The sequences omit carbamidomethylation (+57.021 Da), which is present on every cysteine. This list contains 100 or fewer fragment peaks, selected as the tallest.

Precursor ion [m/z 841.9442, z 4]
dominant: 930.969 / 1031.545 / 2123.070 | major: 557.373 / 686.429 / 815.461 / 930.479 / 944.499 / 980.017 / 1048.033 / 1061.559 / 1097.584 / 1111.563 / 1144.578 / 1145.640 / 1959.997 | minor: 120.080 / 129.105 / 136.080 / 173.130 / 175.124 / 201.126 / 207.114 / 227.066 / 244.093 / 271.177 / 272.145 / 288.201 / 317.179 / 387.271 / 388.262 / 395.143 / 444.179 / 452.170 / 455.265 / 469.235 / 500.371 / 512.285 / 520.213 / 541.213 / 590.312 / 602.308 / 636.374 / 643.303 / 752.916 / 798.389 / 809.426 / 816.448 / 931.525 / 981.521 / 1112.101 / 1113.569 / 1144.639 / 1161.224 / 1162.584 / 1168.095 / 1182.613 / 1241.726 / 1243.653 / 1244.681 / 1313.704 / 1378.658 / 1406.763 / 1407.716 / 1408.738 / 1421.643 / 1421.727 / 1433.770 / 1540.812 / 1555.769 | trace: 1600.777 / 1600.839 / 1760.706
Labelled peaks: 175.12 -> y1 +R | 288.20 -> y2 +L | 387.27 -> y3 +V | 557.37 -> y5 +GL | 686.43 -> y6 +E | 815.46 -> y7 +E | 944.50 -> y8 +E | 1031.55 -> y9 +S | 1144.64 -> y10 +L | 1406.76 -> y12 +YV | 930.48 -> b16++ | 980.02 -> b17++ +V | 1061.56 -> b18++ +Y | 271.18 -> y2-NH3 | 317.18 -> b5-H2O++ | 207.11 -> a2 | 120.08 -> immonium F
Putative IDs:
  SFFLRPGERLENGIQDVYVLSEEEGLVLR (confidence 0.90)
Modifications: none
Mass error: +0.4 ppm
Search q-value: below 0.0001
Neutral mass: 3363.748 Da
Stretches of unproven order: S1-D16, G25-L26

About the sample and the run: The sample derives from Cyprinus carpio. Sample details: material: skin mucus; treatment: non-exposed control; group: non-exposed control. enzyme=trypsin. The mass spectrometer used for acquisition was TripleTOF 5600.